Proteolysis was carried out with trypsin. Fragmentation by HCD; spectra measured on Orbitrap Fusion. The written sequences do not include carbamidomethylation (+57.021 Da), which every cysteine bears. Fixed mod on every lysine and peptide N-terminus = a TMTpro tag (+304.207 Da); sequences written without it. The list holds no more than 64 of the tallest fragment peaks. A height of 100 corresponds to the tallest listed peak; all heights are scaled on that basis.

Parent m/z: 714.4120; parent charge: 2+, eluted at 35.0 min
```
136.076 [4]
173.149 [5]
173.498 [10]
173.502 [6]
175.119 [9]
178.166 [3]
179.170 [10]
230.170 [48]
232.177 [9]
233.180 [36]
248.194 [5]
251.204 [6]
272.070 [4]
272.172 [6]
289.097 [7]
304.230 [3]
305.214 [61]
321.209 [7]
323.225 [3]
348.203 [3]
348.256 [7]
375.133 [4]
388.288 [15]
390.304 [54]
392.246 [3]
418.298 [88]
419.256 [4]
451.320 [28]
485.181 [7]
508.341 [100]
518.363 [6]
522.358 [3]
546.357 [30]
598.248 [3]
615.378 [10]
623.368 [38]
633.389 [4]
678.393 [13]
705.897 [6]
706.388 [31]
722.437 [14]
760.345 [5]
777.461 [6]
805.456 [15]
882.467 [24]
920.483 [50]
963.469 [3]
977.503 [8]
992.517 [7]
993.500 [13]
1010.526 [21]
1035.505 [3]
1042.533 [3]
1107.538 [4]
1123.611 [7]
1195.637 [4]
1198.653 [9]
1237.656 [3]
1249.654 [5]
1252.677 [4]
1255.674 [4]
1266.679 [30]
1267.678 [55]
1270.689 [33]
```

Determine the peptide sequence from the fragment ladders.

With m/z 714.4120 and charge 2+, the precursor has a neutral mass of 1426.809 Da.

Series: y; read from: C-terminus; start: water plus a proton (19.018):
y1 451.320: +432.302 = K(+304.21)
y2 508.341: +57.021 = G
y3 623.368: +115.027 = D
y4 722.437: +99.069 = V
y5 882.467: +160.030 = C(+57.02)
y6 1010.526: +128.059 = Q
Delta (MH+ - last y): 417.29 = L/I with the terminal +304.21

From a start of one proton (1.007), the b ions read from the N-terminal end:
b1 418.298: +417.291 = L/I with the terminal +304.21
b2 546.357: +128.059 = Q
b3 706.388: +160.031 = C(+57.02)
b4 805.456: +99.068 = V
b5 920.483: +115.027 = D
b6 977.503: +57.020 = G
From: last b ion; to: whole peptide (MH+ - H2O); difference: 432.30 = K(+304.21)

The peptide IQCVDGK is the match, with a theoretical mass of 1426.810 Da. The mass differences alone cannot distinguish L from I.

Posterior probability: 0.99
Peaks accounted for:
  451.32 y1+
  508.34 y2+
  623.37 y3+
  722.44 y4+
  882.47 y5+
  1010.53 y6+
  418.30 b1+
  546.36 b2+
  706.39 b3+
  805.46 b4+
  920.48 b5+
  977.50 b6+
  992.52 y6-H2O+
  993.50 y6-NH3+
  390.30 a1+
  518.36 a2+
  678.39 a3+
  777.46 a4+
  705.90 prec-NH3++
  289.10 QC internal
  375.13 CVD internal
  305.21 cleaved tag